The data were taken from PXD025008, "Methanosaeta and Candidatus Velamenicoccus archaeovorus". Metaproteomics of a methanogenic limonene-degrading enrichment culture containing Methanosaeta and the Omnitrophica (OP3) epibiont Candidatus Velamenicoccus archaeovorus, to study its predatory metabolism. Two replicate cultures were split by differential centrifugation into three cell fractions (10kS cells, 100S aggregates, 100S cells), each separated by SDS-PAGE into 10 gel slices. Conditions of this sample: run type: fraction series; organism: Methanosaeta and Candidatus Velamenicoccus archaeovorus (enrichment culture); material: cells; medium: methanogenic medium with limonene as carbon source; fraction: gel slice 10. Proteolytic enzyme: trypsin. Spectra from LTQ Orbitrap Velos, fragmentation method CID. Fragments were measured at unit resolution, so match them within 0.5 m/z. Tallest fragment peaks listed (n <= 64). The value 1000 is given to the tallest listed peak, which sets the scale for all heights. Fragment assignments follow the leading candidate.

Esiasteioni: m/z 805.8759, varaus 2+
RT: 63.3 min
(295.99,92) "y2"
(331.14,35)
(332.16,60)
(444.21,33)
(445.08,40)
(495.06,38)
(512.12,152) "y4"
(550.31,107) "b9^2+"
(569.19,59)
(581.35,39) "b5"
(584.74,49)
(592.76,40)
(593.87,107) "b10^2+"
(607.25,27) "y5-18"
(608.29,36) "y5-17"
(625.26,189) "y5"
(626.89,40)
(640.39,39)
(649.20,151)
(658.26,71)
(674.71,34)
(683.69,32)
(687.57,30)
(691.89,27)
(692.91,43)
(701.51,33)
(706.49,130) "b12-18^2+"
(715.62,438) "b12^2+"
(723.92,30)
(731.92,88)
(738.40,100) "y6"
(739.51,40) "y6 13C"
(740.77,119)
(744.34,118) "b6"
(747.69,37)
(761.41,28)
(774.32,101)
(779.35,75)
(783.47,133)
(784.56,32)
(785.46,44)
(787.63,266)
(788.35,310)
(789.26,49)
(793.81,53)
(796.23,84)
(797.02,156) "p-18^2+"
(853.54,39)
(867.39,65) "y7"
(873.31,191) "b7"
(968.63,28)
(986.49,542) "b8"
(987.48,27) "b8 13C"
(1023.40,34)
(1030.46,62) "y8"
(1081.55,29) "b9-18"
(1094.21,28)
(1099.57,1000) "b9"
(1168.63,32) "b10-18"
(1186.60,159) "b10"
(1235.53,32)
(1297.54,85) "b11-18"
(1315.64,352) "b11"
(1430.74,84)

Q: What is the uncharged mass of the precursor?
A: 1609.737 Da, which is the difference m/z − 1.00728 multiplied by 2.

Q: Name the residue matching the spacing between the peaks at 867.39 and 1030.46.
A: Measured gap 163.07 versus residue mass 163.06: a match to tyrosine (Y).

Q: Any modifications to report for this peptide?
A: None.

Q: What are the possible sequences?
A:
#1 HPQAFYEILSENY: high, 99%